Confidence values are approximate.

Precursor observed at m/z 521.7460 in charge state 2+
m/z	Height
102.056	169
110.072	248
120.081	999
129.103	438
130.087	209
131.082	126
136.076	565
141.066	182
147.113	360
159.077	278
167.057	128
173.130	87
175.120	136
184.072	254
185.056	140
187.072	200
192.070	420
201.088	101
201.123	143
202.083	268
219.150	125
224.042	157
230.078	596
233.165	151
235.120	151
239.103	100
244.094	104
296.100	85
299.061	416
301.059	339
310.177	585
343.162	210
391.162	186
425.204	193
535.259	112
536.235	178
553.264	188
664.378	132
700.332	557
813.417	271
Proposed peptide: NDLFQDYK (very strong)
PTMs: none
Calculated mass: 1041.4767 Da
Precursor mass error: +0.7 ppm
Intensity explained: 57%
Protein match: 5'-3' exonuclease (ypcP, P54161)
Residues: 72-79
Observed mass: 1041.477 Da
Stretches of unproven order: N1-D2
Peak annotations:
y1	147.113
y2	310.177
y3	425.204
y4	553.264
y5	700.332
y6	813.417
b2	230.078
b3	343.162
y1-H2O	129.103
y1-NH3	130.087
y4-NH3	536.235
a2	202.083
internal QD	244.094
internal FQD	391.162
imm(F)	120.081
imm(Y)	136.076

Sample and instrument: In terms of species, the sample is from Bacillus subtilis subsp. subtilis str. 168. The sample: strain: 168. Proteolytic enzyme: trypsin. The instrument was Q Exactive.